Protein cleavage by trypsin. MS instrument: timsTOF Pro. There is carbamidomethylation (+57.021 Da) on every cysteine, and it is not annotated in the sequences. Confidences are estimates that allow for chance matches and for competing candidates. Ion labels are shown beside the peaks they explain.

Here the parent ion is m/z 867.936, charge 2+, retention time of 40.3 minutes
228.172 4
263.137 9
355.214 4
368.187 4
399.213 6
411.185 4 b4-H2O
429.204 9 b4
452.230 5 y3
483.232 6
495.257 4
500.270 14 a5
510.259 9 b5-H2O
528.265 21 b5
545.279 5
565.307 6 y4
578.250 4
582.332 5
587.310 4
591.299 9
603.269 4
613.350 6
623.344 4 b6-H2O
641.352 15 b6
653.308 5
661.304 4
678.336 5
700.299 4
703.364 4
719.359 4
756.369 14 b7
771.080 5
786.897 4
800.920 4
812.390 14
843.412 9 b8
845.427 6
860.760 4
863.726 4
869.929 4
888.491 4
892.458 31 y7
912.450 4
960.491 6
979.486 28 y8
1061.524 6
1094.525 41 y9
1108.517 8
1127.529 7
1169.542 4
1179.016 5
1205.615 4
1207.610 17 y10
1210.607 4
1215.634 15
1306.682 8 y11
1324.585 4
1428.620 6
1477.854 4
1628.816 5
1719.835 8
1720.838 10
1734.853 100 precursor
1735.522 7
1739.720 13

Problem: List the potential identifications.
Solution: EGLEVLDSPTEINYR - very strong, 99%